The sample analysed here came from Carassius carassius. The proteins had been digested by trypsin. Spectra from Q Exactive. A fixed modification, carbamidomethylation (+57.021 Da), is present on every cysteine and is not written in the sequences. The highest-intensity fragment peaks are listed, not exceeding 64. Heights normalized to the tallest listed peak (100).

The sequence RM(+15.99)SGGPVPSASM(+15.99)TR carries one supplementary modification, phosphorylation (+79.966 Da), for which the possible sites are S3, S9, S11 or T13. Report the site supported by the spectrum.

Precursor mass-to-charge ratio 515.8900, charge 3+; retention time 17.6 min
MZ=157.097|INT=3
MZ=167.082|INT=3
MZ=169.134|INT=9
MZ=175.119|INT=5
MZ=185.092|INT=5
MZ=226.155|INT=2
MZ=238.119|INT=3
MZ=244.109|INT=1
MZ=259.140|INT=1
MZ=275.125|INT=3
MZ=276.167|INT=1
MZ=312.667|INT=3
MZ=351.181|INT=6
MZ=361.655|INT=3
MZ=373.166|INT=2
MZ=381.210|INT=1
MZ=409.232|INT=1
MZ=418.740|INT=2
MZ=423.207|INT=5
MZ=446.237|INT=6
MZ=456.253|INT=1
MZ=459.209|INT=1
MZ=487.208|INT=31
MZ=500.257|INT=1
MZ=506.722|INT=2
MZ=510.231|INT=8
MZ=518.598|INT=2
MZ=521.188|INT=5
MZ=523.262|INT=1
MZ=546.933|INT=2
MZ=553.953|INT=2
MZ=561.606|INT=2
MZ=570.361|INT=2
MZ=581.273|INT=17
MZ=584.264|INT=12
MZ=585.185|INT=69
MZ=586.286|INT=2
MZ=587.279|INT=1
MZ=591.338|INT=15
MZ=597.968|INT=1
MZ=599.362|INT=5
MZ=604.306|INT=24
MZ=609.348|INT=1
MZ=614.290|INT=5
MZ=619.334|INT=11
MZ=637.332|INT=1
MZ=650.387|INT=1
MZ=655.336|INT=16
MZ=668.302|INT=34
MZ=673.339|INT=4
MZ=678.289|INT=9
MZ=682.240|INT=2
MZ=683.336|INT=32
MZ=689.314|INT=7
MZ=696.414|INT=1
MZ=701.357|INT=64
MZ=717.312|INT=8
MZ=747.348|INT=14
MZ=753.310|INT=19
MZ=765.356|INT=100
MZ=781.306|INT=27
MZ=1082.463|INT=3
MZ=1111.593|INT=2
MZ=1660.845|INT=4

The modified residue is S3: RM(+15.99)S(+79.97)GGPVPSASM(+15.99)TR. A fit to b5 at 585.185, y6 at 668.302 and y7 at 765.356 is obtained with S3 and not with S9. S3, not S11, is consistent with b5 at 585.185, y6 at 668.302 and y7 at 765.356. ion(s): b5 at 585.185, y6 at 668.302 and y7 at 765.356 | fits: S3 | does not fit: T13.

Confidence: firm
Interpreted peaks:
157.10,internal PS-CO
167.08,internal PS-H2O
175.12,y1
185.09,internal PS
244.11,b5-H3PO4²⁺
259.14,y2-NH3
276.17,y2
373.17,b3-H3PO4
381.21,internal PVPS
446.24,y4-CH4SO
487.21,b5-H3PO4
510.23,y4
521.19,b5-CH4SO
581.27,y5
584.26,b6-H3PO4
585.19,b5
604.31,y6-CH4SO
668.30,y6
682.24,b6
683.34,b7-H3PO4
701.36,y7-CH4SO
717.31,b7-CH4SO
747.35,y7-H2O
753.31,a7
765.36,y7
781.31,b7